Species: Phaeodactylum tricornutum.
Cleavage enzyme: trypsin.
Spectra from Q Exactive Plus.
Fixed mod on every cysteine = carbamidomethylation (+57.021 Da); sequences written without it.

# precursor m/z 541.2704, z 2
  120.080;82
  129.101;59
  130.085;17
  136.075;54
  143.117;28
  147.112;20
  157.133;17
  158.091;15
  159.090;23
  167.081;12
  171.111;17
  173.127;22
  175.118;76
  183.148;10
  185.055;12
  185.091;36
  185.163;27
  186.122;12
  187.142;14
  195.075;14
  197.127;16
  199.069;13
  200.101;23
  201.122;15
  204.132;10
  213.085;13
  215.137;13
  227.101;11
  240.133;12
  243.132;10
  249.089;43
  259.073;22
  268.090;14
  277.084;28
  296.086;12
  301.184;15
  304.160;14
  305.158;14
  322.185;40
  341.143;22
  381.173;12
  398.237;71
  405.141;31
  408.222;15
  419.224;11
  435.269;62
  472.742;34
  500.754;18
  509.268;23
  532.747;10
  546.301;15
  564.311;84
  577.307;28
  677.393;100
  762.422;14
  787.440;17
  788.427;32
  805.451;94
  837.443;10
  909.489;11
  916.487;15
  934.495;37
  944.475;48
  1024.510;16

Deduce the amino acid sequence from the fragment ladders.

With a charge of 2+, the precursor at m/z 541.2704 amounts to 1080.526 Da as a neutral molecule.

y ions read from the C-terminal end; the starting point is water plus a proton (19.018):
y1 175.118: +156.100 = R
y2 322.185: +147.067 = F
y3 435.269: +113.084 = L/I
y4 564.311: +129.042 = E
y5 677.393: +113.082 = L/I
y6 805.451: +128.058 = Q
y7 934.495: +129.044 = E
From: last y ion; to: whole peptide (MH+); difference: 147.04 = M(+15.99)

With a proton (1.007) as the starting point, the b ladder from the N-terminus reads:
b2 277.084: +276.077 = possibly E + M(+15.99) (order not shown)
b3 405.141: +128.057 = Q

Match: M(ox)EQLELFR, calculated mass 1080.527 Da. The ladders do not distinguish L from I.

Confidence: 99%
Fragment annotation:
  120.080 Imm-F
  158.091 y1-NH3
  175.118 y1
  213.085 b2-CH4SO
  215.137 internal LE-CO
  243.132 internal LE
  249.089 a2
  259.073 b2-H2O
  277.084 b2
  305.158 y2-NH3
  322.185 y2
  341.143 b3-CH4SO
  405.141 b3
  435.269 y3
  509.268 precursor-CH4SO²⁺
  546.301 y4-H2O
  564.311 y4
  677.393 y5
  787.440 y6-H2O
  788.427 y6-NH3
  805.451 y6
  916.487 y7-H2O
  934.495 y7